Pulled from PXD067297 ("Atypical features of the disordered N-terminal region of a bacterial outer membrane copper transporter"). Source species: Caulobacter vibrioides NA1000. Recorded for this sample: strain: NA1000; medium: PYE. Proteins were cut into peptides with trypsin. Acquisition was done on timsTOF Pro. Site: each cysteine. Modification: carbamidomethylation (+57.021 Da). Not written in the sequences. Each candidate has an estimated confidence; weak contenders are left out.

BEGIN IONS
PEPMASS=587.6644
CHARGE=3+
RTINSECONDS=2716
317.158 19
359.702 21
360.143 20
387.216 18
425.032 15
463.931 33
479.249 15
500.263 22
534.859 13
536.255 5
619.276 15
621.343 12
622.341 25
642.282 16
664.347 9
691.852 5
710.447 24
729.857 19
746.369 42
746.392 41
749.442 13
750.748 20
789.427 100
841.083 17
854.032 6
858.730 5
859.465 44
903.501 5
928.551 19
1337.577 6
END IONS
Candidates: {"AAHAAGGPLLIPAFAVER": "highly likely"}
PTMs: none
Precursor mass error: -1.1 ppm
Share of listed intensity explained: 35%
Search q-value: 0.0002
Taxon: Caulobacter vibrioides
Fragment assignments: [(317.158, "b8²⁺"), (536.255, "b7"), (621.343, "y5"), (746.392, "b9"), (789.427, "y7"), (859.465, "b10")]